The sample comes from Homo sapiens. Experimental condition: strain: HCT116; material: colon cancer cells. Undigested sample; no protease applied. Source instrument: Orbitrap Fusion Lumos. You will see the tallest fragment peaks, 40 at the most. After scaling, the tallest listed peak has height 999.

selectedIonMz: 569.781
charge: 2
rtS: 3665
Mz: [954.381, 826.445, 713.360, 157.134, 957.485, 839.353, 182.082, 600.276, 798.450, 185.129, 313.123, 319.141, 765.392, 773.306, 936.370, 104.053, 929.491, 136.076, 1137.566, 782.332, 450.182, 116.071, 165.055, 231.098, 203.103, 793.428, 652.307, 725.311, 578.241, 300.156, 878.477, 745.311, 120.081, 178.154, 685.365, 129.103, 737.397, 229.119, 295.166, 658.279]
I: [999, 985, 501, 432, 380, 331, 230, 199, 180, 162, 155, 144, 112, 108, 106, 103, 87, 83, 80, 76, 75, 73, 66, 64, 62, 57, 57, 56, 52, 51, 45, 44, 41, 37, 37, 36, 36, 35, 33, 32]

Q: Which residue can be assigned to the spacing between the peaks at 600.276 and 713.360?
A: The distance between the peaks is 113.084, which fits the residue mass of leucine or isoleucine (L/I), 113.084.

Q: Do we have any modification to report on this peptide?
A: No, none to report.

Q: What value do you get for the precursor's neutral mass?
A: M = (m/z − 1.00728) × 2 = 1137.547 Da.

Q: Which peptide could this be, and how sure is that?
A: RADQELLMY
Conf.: 98%

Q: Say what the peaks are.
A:
| m/z | ion |
|---|---|
| 104.053 | M immonium |
| 136.076 | Y immonium |
| 182.082 | y1 |
| 313.123 | y2 |
| 600.276 | b5 |
| 685.365 | a6 |
| 713.360 | b6 |
| 798.450 | a7 |
| 826.445 | b7 |
| 929.491 | a8 |
| 957.485 | b8 |
Another precursor seems to contribute: ALDGGFQMHY [z=2] - b2 185.129, b3 300.156, y2 319.141, y3 450.182, y4 578.241, y5 725.311, y6 782.332, y7 839.353, y8 954.381